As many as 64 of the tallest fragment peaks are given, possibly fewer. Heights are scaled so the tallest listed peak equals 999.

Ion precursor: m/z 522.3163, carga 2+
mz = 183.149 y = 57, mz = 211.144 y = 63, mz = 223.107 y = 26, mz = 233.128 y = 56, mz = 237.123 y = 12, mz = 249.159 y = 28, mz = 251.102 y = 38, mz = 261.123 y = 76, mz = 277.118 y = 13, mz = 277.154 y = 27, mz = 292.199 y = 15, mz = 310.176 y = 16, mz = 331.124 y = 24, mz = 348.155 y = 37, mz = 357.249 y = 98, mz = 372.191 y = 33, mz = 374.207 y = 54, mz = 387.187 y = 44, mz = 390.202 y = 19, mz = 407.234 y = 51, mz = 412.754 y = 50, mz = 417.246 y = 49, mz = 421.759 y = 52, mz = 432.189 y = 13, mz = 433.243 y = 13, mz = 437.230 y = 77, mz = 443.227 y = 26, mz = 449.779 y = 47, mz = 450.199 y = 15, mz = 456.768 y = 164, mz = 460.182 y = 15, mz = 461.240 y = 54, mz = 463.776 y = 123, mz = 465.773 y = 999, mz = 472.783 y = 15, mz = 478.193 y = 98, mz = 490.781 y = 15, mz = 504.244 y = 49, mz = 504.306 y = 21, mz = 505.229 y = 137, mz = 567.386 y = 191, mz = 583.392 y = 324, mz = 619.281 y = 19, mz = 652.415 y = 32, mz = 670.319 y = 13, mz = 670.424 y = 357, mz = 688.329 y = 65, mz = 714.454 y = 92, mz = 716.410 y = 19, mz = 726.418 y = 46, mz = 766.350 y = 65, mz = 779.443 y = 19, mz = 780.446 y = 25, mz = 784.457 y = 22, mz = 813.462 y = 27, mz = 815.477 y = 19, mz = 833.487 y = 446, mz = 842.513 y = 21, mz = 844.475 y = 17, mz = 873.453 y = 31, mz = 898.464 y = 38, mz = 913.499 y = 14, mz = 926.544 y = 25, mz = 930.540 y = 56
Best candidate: LPYSPRVLV
Estimated confidence: 99%
Modified residues: none | Chemical formula: C50H82N12O12 | Error: +0.5 ppm | Share of listed intensity explained: 66% | Bond coverage: 6 of 8 | Measured neutral mass: 1042.618 Da | Order not fixed by the main ion series: P5-V7
What each peak is: y5+ 583.392; y5++ 292.199; y6+ 670.424; y7+ 833.487; y7++ 417.246; y8+ 930.540; y8++ 465.773; b2+ 211.144; b3+ 374.207; b4+ 461.240; b7+ 813.462; b7++ 407.234; b8+ 926.544; b8++ 463.776; y6-H2O+ 652.415; y7-H2O+ 815.477; y8-H2O++ 456.768; b4-H2O+ 443.227; a2+ 183.149; a4+ 433.243; internal YS-CO 223.107; internal PY-CO 233.128; internal YS 251.102; internal PY 261.123; internal PYS 348.155
Apparently also in the isolation window: SDQFPLPLK, charge 2, m/z 522.79; its peaks: b3+ 331.124; y3+ 357.249; b4+ 478.193; y5+ 567.386; b6+ 688.329; y6+ 714.454; y7+ 842.513; b8+ 898.464

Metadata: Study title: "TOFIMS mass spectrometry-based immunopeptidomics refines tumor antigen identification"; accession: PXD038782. The biological source of the sample is Homo sapiens. Sample details: extract: HLA ligand immunoaffinity purification; method: Orbitrap Fusion Lumos DDA. No protease digestion was performed before the peptides were measured. MS2 fragmentation method: CID.